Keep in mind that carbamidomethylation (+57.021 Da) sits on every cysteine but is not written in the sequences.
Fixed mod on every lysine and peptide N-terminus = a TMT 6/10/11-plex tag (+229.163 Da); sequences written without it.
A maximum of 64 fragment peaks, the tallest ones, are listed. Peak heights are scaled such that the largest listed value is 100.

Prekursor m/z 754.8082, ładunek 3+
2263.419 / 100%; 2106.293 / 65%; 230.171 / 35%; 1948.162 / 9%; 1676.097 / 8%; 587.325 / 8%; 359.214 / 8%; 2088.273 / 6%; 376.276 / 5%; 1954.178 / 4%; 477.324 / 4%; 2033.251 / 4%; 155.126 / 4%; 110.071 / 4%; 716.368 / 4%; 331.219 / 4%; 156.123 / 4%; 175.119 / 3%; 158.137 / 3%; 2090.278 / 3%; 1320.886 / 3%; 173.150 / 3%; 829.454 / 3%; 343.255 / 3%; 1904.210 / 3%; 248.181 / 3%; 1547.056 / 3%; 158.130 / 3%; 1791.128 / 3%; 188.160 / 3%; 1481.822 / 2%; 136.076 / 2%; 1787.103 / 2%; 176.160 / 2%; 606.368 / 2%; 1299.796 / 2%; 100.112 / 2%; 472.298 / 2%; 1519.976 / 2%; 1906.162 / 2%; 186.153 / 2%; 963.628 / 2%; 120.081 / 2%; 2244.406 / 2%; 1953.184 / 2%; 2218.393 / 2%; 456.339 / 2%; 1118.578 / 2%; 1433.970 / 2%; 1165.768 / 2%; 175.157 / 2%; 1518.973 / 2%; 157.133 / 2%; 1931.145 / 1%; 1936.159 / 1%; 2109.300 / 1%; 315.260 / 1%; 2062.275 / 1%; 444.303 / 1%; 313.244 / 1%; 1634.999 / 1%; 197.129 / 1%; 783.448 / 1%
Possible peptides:
* EIDELIKKETK - 0.99
Elemental formula: C91[13C]16H184N18[15N]4O29 | Theoretical neutral mass: 2261.4018 Da | Error: +0.4 ppm | Share of listed intensity explained: 27% | Cleavages seen: 10 of 10 | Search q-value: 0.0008 | Taxon: Homo sapiens
Fragment matches: intact tag at 230.171, a1 at 331.219, b1 at 359.214, y1 at 376.276, a2 at 444.303, b2 at 472.298, y2 at 477.324, b3 at 587.325, y3 at 606.368, b4 at 716.368, b5 at 829.454, y4 at 963.628, b7 at 1299.796, y5 at 1320.886, y6 at 1433.970, y7 at 1547.056, y8 at 1676.097, y9 at 1791.128, y10 at 1904.210

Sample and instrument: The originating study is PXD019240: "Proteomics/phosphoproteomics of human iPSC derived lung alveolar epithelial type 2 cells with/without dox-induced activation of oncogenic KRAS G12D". Sample species: Homo sapiens. Conditions of this sample: strain: iPSC line with NKX2-1 GFP and SFTPC tdTomato reporters; material: iPSC-derived alveolar epithelial type 2 cells; genotype: doxycycline-inducible KRAS G12D in AAVS1; extract: whole proteome; tmt mix: doxycycline vs vehicle. Digestion: trypsin. Mass spectrometer used: Q Exactive HF-X. Processing: isotope clusters collapsed and converted to charge 1; other peaks left as measured.